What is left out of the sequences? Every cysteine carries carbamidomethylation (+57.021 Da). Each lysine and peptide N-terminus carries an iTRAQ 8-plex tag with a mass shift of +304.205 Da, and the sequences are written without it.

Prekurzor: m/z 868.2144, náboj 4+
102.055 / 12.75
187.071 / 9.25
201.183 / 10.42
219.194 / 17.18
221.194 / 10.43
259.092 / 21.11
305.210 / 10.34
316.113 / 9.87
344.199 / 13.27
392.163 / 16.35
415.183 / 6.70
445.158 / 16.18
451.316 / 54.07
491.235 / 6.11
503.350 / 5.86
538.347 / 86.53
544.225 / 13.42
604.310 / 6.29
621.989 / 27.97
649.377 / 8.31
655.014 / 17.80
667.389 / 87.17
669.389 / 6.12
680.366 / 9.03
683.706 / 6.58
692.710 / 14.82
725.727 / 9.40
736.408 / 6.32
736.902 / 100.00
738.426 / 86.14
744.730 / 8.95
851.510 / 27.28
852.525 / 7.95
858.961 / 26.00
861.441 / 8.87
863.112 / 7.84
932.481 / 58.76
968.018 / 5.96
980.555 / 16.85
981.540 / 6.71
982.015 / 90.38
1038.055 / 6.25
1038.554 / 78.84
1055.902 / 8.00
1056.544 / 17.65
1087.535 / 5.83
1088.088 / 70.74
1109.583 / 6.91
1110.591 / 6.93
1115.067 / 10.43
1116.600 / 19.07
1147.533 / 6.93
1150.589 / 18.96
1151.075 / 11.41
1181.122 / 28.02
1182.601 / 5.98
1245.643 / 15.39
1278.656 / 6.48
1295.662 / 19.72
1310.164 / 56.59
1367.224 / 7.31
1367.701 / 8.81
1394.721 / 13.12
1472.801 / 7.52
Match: ELQNALDRDIPFM[Oxidation]VIVGEEELAESK
P(correct): 0.99
PTMs: oxidation on M13 | Formula: C138[13C]14H249N37[15N]2O50S | Calculated monoisotopic mass: 3468.8272 Da | Error: +0.4 ppm | Share of listed intensity explained: 76% | Bonds covered: 15 of 24 | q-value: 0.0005 | Source protein: Histidine--tRNA ligase, cytoplasmic (PTTT1_LOCUS33023, A0A8J9T006) | Precursor neutral mass: 3468.828 Da | Order not shown by the fragments: E1-D9, P11-F12
Marked peaks:
451.316 y1
538.347 y2
667.389 y3
738.426 y4
851.510 y5
980.555 y6
1295.662 y9
1394.721 y10
680.366 b9 2+
1472.801 b10
736.902 b10 2+
858.961 b12 2+
932.481 b13 2+
982.015 b14 2+
1038.554 b15 2+
1088.088 b16 2+
1116.600 b17 2+
1181.122 b18 2+
1245.643 b19 2+
1310.164 b20 2+
649.377 y3-H2O
187.071 internal GE
259.092 internal EE
316.113 internal GEE
392.163 internal PFM[Oxidation]
415.183 internal VGEE
445.158 internal GEEE
604.310 internal PFM[Oxidation]VI
102.055 Imm-E
305.210 tag ion

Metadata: The sample originates from Phaeodactylum tricornutum. The sample: material: cells. Protein cleavage by trypsin. The instrument in this experiment was LTQ Orbitrap Velos.